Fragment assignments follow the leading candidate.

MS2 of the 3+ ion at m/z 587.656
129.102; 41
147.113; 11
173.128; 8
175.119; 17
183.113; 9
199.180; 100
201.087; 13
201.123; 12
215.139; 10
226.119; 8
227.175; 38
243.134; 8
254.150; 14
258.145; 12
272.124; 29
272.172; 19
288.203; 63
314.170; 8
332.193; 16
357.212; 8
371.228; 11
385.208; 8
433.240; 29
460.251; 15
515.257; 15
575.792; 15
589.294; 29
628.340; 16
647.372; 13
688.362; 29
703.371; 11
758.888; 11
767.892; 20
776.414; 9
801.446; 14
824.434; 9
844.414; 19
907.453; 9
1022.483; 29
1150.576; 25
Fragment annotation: {"147.113": "y1", "332.193": "y3", "433.240": "y4", "647.372": "y6", "776.414": "y7", "907.453": "y8", "1022.483": "y9", "1150.576": "y10", "575.792": "y10 2+", "703.371": "y13 2+", "767.892": "y14 2+", "824.434": "y15 2+", "227.175": "b2", "129.102": "y1-H2O", "258.145": "y2-NH3", "758.888": "y14-H2O 2+", "199.180": "a2", "201.087": "internal-EA", "215.139": "internal-TI", "243.134": "internal-LE", "272.124": "internal-EAA", "314.170": "internal-LEA", "357.212": "internal-IKD", "385.208": "internal-LEAA"}
Candidate: LLEAAIKDMETITGQK
Reliability: near certain, 99%
PTMs: none | Monoisotopic mass: 1759.9390 Da | Matched intensity: 62% | Bonds covered: 11 of 15 | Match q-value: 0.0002 | Precursor neutral mass: 1759.946 Da

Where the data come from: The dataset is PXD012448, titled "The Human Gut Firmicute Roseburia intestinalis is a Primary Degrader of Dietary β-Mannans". Taxon: Roseburia intestinalis L1-82. Conditions of this sample: strain: L1-82; genome: PRJNA30005; medium: YCFA with 0.5% acetylated galactoglucomannan; time: mid-exponential phase. The protein sample was treated with trypsin for digestion. Data were collected with HCD fragmentation on Q Exactive.